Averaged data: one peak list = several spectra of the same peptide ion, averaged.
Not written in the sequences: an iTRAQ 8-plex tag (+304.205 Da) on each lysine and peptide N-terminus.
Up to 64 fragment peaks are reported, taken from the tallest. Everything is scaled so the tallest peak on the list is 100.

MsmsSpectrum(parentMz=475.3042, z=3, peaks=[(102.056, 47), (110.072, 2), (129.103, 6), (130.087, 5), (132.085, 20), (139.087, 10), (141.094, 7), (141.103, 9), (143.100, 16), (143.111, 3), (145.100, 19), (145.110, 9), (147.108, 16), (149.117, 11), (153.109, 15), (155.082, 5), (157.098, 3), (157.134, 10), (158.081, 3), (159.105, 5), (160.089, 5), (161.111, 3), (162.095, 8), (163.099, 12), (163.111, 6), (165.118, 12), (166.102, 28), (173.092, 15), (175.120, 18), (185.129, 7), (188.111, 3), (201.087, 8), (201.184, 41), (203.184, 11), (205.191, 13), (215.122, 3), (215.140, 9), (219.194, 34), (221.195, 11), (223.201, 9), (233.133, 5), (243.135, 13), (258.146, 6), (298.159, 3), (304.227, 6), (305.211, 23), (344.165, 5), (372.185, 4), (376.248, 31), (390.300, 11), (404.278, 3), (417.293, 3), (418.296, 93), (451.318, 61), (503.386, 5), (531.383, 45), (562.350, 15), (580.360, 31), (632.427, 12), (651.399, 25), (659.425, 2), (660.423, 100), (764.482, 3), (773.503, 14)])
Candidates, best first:
1. LLELAEK	95%
Bond coverage: 6 of 6
Residues the ladder does not order: none
Ion assignments: 102.056 [immonium E]; 157.134 [int. LA-CO]; 173.092 [int. AE-CO]; 185.129 [int. LA]; 201.087 [int. AE]; 215.140 [int. LE-CO]; 243.135 [int. LE]; 305.211 [cleaved tag]; 390.300 [a1]; 418.296 [b1]; 451.318 [y1]; 503.386 [a2]; 531.383 [b2]; 562.350 [y2-H2O]; 580.360 [y2]; 632.427 [a3]; 651.399 [y3]; 660.423 [b3]; 764.482 [y4]; 773.503 [b4]

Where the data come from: The sample originates from Escherichia coli. MS2 fragmentation method: HCD.